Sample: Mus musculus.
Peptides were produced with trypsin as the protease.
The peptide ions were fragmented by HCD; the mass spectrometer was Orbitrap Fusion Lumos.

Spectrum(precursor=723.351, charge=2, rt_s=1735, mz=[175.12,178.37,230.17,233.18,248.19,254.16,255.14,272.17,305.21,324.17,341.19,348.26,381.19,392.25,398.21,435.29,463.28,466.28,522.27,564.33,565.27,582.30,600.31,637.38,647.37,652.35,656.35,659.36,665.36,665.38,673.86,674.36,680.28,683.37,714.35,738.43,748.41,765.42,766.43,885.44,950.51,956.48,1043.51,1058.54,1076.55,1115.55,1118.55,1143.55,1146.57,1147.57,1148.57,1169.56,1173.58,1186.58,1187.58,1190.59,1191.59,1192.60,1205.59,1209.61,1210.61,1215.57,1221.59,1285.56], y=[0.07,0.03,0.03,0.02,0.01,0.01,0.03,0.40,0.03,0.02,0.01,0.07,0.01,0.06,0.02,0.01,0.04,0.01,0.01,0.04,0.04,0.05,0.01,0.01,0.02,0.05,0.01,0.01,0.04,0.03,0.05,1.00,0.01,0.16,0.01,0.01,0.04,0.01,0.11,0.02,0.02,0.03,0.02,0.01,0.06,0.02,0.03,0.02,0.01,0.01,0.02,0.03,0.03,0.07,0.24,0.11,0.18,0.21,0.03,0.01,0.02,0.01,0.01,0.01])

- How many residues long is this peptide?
  Peptide length = 11 residues.

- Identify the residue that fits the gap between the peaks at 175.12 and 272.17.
  The gap comes to 97.05. The residue that fits is proline (P), residue mass 97.05.

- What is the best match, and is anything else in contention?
  (+304.21)-SATTTPSGS(+79.97)PR (99%)

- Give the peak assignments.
  175.12: y1
254.16: y2-18
255.14: y2-17
272.17: y2
305.21: whole tag
341.19: y3-98
392.25: b1
398.21: y4-98
435.29: a2
463.28: b2
564.33: b3
582.30: y6-98
637.38: a4
647.37: b4-18
665.38: b4
674.36: precursor-98^2
680.28: y6
714.35: precursor-18^2
738.43: a5
748.41: b5-18
766.43: b5
885.44: y9-98
950.51: b7
956.48: y10-98
1076.55: b9-98

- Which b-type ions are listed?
  b1, b2, b3, b4, b5 and b7.

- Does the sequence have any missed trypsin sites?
  The peptide contains none.

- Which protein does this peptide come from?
  AP2-associated protein kinase 1 (Aak1, Q3UHJ0), residues 668 to 678.